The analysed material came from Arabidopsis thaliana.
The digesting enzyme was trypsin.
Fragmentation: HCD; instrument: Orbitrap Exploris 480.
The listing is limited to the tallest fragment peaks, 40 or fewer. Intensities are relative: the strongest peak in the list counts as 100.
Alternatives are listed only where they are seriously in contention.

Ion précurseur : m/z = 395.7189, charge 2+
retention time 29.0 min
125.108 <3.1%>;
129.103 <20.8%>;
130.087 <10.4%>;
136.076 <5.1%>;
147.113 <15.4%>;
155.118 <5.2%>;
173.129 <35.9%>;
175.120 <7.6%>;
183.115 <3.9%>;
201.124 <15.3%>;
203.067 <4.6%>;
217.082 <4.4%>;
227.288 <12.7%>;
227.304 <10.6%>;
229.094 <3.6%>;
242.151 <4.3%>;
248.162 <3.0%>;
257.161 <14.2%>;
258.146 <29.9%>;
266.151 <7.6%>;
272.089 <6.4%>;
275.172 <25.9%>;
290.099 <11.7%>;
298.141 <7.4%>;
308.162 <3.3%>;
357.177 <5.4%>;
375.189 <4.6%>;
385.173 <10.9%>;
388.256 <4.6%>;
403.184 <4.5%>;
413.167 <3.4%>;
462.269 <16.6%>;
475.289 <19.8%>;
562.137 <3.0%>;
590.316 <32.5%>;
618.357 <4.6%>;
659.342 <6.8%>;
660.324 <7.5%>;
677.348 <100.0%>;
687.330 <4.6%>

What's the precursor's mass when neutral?
A neutral mass of 789.423 Da follows from (m/z − 1.00728) × 2.

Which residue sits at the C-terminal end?
K, lysine.

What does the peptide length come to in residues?
A total of 7 residues.

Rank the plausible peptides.
LSDSIQK
How sure: 99%

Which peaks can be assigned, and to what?
677.348	y(6)
173.129	a(2)
590.316	y(5)
258.146	y(2)-NH3
275.172	y(2)
129.103	y(1)-H2O
475.289	y(4)
147.113	y(1)
201.124	b(2)
257.161	y(2)-H2O
290.099	int SDS
385.173	b(4)-H2O
130.087	y(1)-NH3
660.324	y(6)-NH3
298.141	b(3)-H2O
659.342	y(6)-H2O
272.089	int SDS-H2O
375.189	a(4)
203.067	int SD
388.256	y(3)
403.184	b(4)
242.151	int IQ
183.115	b(2)-H2O

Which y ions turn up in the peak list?
y1, y2, y3, y4, y5 and y6.